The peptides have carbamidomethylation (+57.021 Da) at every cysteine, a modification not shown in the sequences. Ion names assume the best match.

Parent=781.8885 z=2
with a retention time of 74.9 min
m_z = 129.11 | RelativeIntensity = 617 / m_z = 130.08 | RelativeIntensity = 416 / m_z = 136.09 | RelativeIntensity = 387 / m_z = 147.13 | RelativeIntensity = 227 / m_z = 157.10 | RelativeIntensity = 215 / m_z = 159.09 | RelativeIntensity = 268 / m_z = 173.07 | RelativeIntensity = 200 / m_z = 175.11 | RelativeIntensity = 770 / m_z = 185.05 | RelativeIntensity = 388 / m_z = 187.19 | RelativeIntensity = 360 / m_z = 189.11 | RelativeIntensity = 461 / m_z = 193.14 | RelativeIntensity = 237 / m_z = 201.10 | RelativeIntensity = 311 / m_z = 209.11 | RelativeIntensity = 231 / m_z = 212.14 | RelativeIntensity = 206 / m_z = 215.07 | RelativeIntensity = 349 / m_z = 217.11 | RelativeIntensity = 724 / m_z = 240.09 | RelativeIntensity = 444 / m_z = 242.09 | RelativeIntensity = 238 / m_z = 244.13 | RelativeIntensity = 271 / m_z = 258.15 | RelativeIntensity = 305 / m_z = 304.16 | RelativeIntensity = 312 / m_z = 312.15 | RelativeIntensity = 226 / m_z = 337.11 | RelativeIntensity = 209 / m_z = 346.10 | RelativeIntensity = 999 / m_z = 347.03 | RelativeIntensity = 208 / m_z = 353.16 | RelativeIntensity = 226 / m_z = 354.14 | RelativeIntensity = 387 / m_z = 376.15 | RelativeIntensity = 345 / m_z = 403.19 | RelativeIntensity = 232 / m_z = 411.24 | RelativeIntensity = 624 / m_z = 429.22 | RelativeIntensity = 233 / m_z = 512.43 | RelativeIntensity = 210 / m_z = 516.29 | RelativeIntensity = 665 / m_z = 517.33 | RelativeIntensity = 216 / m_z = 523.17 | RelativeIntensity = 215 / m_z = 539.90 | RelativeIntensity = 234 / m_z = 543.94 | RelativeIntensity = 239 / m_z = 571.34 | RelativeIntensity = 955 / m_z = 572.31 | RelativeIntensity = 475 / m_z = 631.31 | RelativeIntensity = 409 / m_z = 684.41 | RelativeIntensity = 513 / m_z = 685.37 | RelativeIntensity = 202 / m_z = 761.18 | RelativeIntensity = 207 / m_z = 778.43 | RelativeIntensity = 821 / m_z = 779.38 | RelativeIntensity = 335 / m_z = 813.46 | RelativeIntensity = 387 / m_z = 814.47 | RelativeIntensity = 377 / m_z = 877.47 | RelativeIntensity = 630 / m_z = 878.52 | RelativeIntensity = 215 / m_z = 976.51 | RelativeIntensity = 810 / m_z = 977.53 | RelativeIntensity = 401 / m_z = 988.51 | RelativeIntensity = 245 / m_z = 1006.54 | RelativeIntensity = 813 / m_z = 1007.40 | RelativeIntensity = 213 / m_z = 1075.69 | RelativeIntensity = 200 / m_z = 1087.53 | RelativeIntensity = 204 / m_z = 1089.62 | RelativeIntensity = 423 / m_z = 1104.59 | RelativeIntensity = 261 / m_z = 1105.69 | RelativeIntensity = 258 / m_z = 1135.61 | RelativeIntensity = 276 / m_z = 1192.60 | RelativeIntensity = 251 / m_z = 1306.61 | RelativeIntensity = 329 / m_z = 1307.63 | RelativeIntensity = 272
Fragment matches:
ion	m/z
imm Y	136.09
y1-H2O	157.10
y1	175.11
a2	189.11
b2	217.11
y2	304.16
b3	346.10
y9-H2O++	543.94
y5	571.34
y5 isotope	572.31
y6	684.41
y6 isotope	685.37
y7	813.46
y8	976.51
y8 isotope	977.53
y9-NH3	1087.53
b9	1089.62
y9	1104.59
Match: SEELQYELPGLER
Confidence: 99%
Could also be: nothing close
Formula: C68H107N17O25
Theoretical neutral mass: 1561.7624 Da
Share of listed intensity explained: 37%
Backbone bonds with an ion: 10 of 12
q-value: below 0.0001
Source protein: Uncharacterized protein (MSMEI_0076, I7FCE3)
Position in protein: 2-14
Observed mass: 1561.762 Da
Order not shown by the fragments: S1-E2, G10-L11

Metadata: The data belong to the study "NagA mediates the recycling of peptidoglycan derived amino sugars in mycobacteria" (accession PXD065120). The sample material stems from Mycolicibacterium smegmatis. Proteins were subjected to digestion with trypsin. The spectra were recorded on Orbitrap Fusion. Fragment tolerance: 0.5 m/z.